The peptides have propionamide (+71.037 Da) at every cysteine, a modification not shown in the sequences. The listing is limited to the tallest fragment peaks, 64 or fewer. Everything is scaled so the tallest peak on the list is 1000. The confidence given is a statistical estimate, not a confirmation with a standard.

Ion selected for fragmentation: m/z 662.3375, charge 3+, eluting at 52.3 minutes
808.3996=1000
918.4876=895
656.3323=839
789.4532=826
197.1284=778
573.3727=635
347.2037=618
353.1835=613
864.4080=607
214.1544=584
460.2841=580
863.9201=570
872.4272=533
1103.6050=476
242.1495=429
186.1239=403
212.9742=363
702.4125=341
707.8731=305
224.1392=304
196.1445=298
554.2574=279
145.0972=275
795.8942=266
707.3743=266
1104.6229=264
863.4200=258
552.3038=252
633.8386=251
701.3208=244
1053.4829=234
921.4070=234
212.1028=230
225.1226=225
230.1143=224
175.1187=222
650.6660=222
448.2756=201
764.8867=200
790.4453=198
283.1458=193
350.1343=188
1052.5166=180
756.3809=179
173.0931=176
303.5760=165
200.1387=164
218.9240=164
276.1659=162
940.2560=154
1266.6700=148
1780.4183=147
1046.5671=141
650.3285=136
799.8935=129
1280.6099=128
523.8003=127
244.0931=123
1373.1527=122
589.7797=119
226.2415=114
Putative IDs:
* QLQSDFYGKESELLATR	firm
PTMs: none; Calculated mass: 1983.9902 Da; Mass error: +0.3 ppm; Bond coverage: 15 of 16; Species: Bos taurus; Neutral mass: 1983.991 Da; Order not fixed by the main ion series: Q1-L2
Identified fragments:
mz,ion
145.10,int(AT-28)
173.09,int(AT)
175.12,y1
186.12,int(GK)
214.15,a2
224.14,b2-18
225.12,b2-17
242.15,b2
276.17,y2
347.20,y3
350.13,int(SDF)
353.18,b3-17
460.28,y4
523.80,y9^2
552.30,y10^2
554.26,b5-18
573.37,y5
589.78,b10-18^2
633.84,y11^2
656.33,precursor-18^3
701.32,b6-18
702.41,y6
707.37,y12^2
707.87,y12^2 M+1
756.38,y13-17^2
764.89,y13^2
789.45,y7
799.89,y14-17^2
808.40,y14^2
863.42,y15-18^2
863.92,y15-17^2
872.43,y15^2
918.49,y8
921.41,b8-18
1046.57,y9
1103.61,y10
1266.67,y11

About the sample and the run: The sample was sourced from Bos taurus. The sample: strain: German Holstein; material: kidney cortex and medulla; medium: total mixed ration, 15% crude protein. Digestion: trypsin. Which instrument? Q Exactive HF.